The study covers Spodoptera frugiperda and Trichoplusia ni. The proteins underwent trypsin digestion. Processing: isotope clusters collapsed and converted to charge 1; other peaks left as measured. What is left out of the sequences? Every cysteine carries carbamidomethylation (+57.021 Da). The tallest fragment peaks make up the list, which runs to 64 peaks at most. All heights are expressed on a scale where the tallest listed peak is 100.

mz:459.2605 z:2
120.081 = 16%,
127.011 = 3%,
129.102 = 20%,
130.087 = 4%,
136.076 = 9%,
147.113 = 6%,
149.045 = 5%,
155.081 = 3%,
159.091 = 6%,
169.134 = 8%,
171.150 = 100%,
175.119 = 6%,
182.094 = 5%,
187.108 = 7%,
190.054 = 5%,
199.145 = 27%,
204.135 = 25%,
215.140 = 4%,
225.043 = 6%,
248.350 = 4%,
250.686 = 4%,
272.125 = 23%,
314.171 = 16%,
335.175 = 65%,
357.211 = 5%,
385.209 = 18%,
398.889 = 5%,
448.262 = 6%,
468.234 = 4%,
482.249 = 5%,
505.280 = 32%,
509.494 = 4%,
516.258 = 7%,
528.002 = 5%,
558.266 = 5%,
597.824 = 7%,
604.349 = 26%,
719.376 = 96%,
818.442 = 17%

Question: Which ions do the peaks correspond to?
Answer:
y1	147.113
y2	204.135
y3	335.175
y4	448.262
y5	505.280
y6	604.349
y7	719.376
y8	818.442
b2	199.145
b3	314.171
y1-H2O	129.102
y1-NH3	130.087
y2-NH3	187.108
a2	171.150
int DVG	272.125
int DVGI	385.209

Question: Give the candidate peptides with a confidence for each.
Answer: VVDVGIMGK [0.99]

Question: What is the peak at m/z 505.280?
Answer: The signal at m/z 505.280 is annotated y5: the last 5 residues (GIMGK), charge 1+.

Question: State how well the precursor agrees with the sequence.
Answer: From the calculated m/z, 459.2599, an error of +1.4 ppm follows.

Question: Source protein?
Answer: Mitochondrial import inner membrane translocase subunit Tim29 (LOC113503409, A0A7E5WKB7, Trichoplusia ni), residues 165 to 173.

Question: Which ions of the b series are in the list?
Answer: b2 and b3.